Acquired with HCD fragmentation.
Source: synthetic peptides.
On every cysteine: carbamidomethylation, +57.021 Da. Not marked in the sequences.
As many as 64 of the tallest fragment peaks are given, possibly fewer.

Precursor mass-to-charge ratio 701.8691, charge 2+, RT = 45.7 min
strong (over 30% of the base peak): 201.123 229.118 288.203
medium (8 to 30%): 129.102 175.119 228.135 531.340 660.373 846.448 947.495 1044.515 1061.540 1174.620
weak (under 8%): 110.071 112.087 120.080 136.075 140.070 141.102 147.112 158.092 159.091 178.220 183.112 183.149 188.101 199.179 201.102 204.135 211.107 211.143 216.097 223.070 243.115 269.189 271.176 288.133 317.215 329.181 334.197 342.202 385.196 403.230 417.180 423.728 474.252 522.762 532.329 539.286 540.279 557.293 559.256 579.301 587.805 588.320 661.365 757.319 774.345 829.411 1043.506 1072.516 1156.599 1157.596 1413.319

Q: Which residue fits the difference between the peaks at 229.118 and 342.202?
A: Observed difference: 113.084. Matching residue: leucine or isoleucine (L/I). Residue mass: 113.084.

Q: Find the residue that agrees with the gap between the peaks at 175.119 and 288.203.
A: The spacing of 113.084 matches leucine or isoleucine (L/I), whose residue mass is 113.084.

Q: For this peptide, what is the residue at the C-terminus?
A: Arginine, i.e. R.

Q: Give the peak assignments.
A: 288.203 y2, 201.123 a2, 229.118 b2, 1061.540 y8, 947.495 y7, 846.448 y6, 175.119 y1, 660.373 y5, 1174.620 y9, 1044.515 y8-NH3, 228.135 internal LN, 1157.596 y9-NH3, 159.091 imm. W, 403.230 y3, 216.097 internal NT, 271.176 y2-NH3, 342.202 b3, 474.252 y7²⁺, 188.101 internal NT-CO, 211.107 b2-H2O, 417.180 internal TWE, 522.762 y8-NH3²⁺, 329.181 internal LNT, 557.293 b5, 158.092 y1-NH3, 423.728 y6²⁺, 539.286 b5-H2O, 112.087 imm. R-NH3, 288.133 internal TW, 579.301 y9-NH3²⁺

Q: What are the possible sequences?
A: {"DILNTWEKDLR": "very high"}

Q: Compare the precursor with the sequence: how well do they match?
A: The calculated m/z comes out at 701.8699, for an error of -1.1 ppm.